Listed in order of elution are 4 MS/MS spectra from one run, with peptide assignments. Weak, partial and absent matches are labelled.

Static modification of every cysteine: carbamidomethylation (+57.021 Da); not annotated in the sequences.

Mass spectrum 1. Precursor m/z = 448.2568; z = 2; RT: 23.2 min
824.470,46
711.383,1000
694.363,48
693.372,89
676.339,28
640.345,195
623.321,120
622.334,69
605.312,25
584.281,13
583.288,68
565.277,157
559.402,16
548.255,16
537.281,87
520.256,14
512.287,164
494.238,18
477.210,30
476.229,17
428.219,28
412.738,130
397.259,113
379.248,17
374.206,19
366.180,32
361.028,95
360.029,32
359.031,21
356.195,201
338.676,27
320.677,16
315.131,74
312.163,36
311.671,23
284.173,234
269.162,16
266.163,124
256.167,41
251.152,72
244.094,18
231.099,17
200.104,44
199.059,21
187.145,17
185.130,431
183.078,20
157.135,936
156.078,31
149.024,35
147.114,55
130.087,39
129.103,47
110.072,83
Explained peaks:
y1 +K	147.114
y2 +H	284.173
y3 +L	397.259
y4 +D	512.287
y5 +Q	640.345
y5²⁺	320.677
y6 +A	711.383
y6²⁺	356.195
y7 +L	824.470
y7²⁺	412.738
b2 +AL	185.130
b3 +A	256.167
y1-H2O	129.103
y1-NH3	130.087
y2-H2O	266.163
y3-H2O	379.248
y5-H2O	622.334
y5-NH3	623.321
y5-H2O²⁺	311.671
y5-NH3²⁺	312.163
y6-H2O	693.372
y6-NH3	694.363
a2	157.135
internal AQ	200.104
internal QD	244.094
internal LH	251.152
internal AQD	315.131
internal DLH	366.180
internal LAQD	428.219
internal QDLH	494.238
Imm-H	110.072
Sequences that fit:
1) ALAQDLHK	firm

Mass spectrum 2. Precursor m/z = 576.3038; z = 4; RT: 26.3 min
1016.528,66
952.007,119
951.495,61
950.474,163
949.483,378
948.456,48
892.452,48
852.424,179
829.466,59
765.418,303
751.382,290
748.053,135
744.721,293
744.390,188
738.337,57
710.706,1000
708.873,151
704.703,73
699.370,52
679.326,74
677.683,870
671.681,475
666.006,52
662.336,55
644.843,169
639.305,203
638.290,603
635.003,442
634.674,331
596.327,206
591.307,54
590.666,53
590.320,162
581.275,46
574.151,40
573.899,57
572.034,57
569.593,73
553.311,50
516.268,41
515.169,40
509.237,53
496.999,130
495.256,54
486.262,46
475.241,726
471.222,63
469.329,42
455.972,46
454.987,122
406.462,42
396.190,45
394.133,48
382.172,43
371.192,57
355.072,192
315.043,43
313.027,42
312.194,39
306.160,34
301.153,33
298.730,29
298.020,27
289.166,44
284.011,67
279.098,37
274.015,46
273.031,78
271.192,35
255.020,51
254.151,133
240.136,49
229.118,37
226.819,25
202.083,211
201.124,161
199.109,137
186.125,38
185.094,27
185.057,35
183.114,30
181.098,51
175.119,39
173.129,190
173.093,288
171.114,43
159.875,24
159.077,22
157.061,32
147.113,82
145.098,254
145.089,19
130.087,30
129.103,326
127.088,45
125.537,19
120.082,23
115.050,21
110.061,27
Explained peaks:
y11²⁺	644.843
y12²⁺ +Q	708.873
y13²⁺ +L	765.418
y14²⁺ +K	829.466
y14³⁺	553.311
y15³⁺ +E	596.327
y16²⁺ +D	951.495
y16³⁺	634.674
y17³⁺ +E	677.683
y18³⁺ +V	710.706
y19³⁺ +T	744.390
b2 +AT	173.093
b3-H2O	254.151
a2	145.098
internal DEKL	486.262
y16³⁺ 13C	635.003
y19³⁺ 13C	744.721
Sequences that fit:
1) ATVEDEKLQGKIN[Deamidated]DEDKQKI	tentative
2) ATVEDEKLQGKINDEDKQ[Deamidated]KI	speculative
3) ATVEDEKLQ[Deamidated]GKINDEDKQKI	speculative

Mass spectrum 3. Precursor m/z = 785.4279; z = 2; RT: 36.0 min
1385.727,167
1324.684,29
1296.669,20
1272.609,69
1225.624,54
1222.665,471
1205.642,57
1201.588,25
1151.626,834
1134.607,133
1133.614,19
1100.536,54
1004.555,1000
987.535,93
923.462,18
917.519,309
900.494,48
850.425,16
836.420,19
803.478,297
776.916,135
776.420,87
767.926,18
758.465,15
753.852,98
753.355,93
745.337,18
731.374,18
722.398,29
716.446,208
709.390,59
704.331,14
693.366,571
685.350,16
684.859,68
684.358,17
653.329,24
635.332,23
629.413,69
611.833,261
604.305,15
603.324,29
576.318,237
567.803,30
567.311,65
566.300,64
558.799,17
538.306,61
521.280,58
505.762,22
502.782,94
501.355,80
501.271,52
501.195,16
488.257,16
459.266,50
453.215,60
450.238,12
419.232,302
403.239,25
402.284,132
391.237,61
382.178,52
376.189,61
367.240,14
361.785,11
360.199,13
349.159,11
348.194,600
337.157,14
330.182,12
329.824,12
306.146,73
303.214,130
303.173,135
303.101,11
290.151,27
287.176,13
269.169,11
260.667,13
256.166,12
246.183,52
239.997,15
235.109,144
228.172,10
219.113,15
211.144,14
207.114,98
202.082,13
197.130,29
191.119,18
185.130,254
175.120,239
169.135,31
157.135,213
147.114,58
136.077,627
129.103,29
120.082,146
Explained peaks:
y1 +R	175.120
y2 +K	303.214
y3 +V	402.284
y4 +V	501.355
y5 +Q	629.413
y6 +S	716.446
y7 +S	803.478
y8 +N	917.519
y8²⁺	459.266
y9 +S	1004.555
y9²⁺	502.782
y10 +F	1151.626
y10²⁺	576.318
y11 +A	1222.665
y11²⁺	611.833
y12 +Y	1385.727
y12²⁺	693.366
b2 +AL	185.130
b3 +Y	348.194
b4 +A	419.232
b5 +F	566.300
b6 +S	653.329
y8-NH3	900.494
y9-NH3	987.535
y10-H2O	1133.614
y10-NH3	1134.607
y10-H2O²⁺	567.311
y10-NH3²⁺	567.803
y11-NH3	1205.642
y11-NH3²⁺	603.324
y12-H2O²⁺	684.358
y12-NH3²⁺	684.859
b3-H2O	330.182
a2	157.135
a4	391.237
a5	538.306
precursor-H2O²⁺	776.420
precursor-NH3²⁺	776.916
internal AF-CO	191.119
internal SN	202.082
internal YA-CO	207.114
internal AF	219.113
internal VK	228.172
internal YA	235.109
internal AFS	306.146
internal YAF	382.178
Imm-F	120.082
Imm-Y	136.077
Sequences that fit:
1) ALYAFSNSSQVVKR	firm

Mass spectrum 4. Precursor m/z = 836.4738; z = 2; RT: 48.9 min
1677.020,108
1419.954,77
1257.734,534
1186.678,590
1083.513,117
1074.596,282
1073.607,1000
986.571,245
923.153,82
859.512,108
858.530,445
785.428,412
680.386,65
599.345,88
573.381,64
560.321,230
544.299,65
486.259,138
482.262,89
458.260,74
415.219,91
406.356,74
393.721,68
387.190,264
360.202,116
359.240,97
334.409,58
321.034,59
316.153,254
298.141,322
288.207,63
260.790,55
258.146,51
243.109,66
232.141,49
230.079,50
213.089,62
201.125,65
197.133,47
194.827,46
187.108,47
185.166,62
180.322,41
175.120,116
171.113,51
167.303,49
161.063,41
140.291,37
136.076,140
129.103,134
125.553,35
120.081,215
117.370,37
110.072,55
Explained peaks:
y1 +R	175.120
y2 +L	288.207
y3 +A	359.240
y5 +TL	573.381
y9	986.571
y10 +S	1073.607
y11 +I	1186.678
y12 +A	1257.734
b2 +VS	187.108
b3 +E	316.153
b4 +V	415.219
b5 +A	486.259
b6 +I	599.345
b3-H2O	298.141
internal VA	171.113
internal IS	201.125
internal SEVA	387.190
Sequences that fit:
1) VSEVAISQGEVTLALR	firm

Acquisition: Species of origin: Homo sapiens. The data were collected using HCD fragmentation.